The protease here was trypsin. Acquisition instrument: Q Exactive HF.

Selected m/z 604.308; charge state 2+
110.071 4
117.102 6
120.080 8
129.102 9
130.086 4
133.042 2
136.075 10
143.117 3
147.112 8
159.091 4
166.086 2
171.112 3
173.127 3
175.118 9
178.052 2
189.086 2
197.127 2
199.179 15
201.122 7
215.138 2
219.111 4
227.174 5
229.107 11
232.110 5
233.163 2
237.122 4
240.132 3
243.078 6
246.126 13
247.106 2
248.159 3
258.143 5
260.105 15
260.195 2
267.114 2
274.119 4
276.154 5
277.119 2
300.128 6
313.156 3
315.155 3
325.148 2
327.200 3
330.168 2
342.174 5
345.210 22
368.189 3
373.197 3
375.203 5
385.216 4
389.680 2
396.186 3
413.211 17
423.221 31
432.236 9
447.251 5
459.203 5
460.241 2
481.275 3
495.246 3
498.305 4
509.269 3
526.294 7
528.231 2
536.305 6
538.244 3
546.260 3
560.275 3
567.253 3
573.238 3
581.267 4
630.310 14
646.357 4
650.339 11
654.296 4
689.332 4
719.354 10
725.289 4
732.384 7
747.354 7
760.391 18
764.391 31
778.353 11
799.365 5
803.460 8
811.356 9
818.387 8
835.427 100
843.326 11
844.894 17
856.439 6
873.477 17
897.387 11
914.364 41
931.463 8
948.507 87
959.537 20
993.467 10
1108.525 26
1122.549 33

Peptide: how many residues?
Residue count: 10.

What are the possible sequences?
VC(+57.02)LANNIFEK (prob. 99%)

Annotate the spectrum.
147.112 [y1], 276.154 [y2], 423.221 [y3], 536.305 [y4], 650.339 [y5], 764.391 [y6], 835.427 [y7], 948.507 [y8], 1108.525 [y9], 260.105 [b2], 129.102 [y1-H2O], 130.086 [y1-NH3], 258.143 [y2-H2O], 747.354 [y6-NH3], 546.260 [y9-NH3^2+], 654.296 [b6-H2O], 232.110 [a2], 300.128 [int(ANN)], 342.174 [int(NNI)], 375.203 [int(NIF)], 413.211 [int(LANN)], 120.080 [imm F], 133.042 [imm C(cam)]

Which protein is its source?
isoleucine--tRNA ligase (PPAR00522_LOCUS6755, A0A7S0YDE2, Polytomella parva), residues 446 to 455; number of other genes with the same peptide: 1.

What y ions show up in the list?
y1, y2, y3, y4, y5, y6, y7, y8 and y9.

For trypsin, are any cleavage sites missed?
No.

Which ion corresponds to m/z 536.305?
The ion at m/z 536.305 is y4, corresponding to the last 4 residues (IFEK), charge 1+.